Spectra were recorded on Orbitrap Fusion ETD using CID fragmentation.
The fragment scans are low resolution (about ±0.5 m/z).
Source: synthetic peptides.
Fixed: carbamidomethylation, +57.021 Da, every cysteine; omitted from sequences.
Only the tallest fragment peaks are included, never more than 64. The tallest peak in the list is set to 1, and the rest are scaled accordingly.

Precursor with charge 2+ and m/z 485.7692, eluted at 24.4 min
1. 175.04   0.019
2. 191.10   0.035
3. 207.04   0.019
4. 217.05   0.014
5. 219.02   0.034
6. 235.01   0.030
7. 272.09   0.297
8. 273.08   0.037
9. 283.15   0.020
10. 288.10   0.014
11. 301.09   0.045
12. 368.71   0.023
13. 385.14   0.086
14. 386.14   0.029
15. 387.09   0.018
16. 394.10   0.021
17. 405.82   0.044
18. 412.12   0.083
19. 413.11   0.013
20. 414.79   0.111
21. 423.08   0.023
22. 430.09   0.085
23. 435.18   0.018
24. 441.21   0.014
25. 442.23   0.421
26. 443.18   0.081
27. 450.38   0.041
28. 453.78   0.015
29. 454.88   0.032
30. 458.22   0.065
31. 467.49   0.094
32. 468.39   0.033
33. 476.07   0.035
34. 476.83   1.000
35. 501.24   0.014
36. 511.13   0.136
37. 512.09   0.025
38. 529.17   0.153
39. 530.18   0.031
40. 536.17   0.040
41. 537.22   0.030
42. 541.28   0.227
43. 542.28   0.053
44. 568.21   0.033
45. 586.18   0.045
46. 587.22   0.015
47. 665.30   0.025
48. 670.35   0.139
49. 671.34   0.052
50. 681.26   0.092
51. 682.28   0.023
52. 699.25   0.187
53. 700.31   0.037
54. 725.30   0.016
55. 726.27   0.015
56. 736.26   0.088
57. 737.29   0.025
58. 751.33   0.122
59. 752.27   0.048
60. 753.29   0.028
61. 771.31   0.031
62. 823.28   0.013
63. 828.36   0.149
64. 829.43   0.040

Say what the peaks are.
476.83: p-H2O^2
442.23: y4
272.09: y2
541.28: y5
699.25: b8
529.17: b6
828.36: y8
670.35: y6
511.13: b6-H2O
414.79: y8^2
681.26: b8-H2O
385.14: y3
430.09: b5
412.12: b5-H2O
443.18: y4 isotope
542.28: y5 isotope
586.18: b7
301.09: b4
829.43: y8 isotope
700.31: b8 isotope
568.21: b7-H2O
530.18: b6 isotope
771.31: y7
512.09: b6-H2O isotope
682.28: b8-H2O isotope
175.04: y1
587.22: b7 isotope
413.11: b5-H2O isotope

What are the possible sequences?
AAGTEVGLPR
Match probability: 99%